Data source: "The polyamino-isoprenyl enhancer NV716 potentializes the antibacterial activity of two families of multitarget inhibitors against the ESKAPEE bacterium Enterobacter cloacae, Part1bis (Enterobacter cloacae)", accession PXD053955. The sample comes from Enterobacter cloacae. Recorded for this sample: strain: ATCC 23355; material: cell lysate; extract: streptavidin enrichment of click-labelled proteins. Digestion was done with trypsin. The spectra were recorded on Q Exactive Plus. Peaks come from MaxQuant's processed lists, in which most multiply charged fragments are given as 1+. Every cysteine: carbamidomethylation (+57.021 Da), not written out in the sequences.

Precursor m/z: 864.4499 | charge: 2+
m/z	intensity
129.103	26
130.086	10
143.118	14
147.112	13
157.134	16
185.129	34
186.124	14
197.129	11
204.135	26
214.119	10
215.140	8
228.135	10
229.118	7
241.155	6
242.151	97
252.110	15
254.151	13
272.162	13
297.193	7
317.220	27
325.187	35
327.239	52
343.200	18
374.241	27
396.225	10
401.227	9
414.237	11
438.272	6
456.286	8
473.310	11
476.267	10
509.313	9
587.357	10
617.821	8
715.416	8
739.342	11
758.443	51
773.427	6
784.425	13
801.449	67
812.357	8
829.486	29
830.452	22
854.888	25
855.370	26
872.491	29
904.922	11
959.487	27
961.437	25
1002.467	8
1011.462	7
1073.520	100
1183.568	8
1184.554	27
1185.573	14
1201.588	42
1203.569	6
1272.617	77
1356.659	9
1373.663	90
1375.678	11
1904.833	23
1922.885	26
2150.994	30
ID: no reliable match
Precursor neutral mass: 1726.885 Da